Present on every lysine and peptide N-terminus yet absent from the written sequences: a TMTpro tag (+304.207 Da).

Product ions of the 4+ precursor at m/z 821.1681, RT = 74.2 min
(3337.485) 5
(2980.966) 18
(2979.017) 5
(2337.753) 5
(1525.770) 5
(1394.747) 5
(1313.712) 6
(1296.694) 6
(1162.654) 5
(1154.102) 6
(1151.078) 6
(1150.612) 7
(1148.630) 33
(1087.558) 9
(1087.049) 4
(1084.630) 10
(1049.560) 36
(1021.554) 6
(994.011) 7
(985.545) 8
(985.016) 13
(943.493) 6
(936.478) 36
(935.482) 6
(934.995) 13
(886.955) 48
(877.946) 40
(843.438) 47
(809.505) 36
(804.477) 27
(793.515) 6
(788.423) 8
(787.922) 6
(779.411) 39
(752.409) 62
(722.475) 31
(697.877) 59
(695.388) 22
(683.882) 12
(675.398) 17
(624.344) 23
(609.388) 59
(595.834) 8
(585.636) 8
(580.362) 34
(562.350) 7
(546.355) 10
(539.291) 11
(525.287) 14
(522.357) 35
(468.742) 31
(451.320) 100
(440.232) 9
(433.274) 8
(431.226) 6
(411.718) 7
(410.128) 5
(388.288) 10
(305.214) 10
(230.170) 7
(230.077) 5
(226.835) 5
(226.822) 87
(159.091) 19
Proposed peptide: YRPNNQIGFYQSITADGNWGDEK
Estimated confidence: 99%
PTMs: only the fixed ones
Theoretical neutral mass: 3280.6398 Da
Precursor error: +1.1 ppm
Matched intensity: 46%
Measured neutral mass: 3280.643 Da
Marked peaks:
159.091 → Imm-W
305.214 → intact tag
451.320 → y1
539.291 → b6²⁺
562.350 → y2-H2O
580.362 → y2
595.834 → b7²⁺
624.344 → b8²⁺
695.388 → y3
697.877 → b9²⁺
752.409 → y4
779.411 → b10²⁺
843.438 → b11²⁺
877.946 → b12-H2O²⁺
886.955 → b12²⁺
943.493 → b13²⁺
985.016 → b14-H2O²⁺
994.011 → b14²⁺
1087.049 → b16²⁺
1087.558 → b16²⁺ M+1
1394.747 → b9

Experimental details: Proteolysis was carried out with trypsin. Source instrument: Orbitrap Fusion Lumos.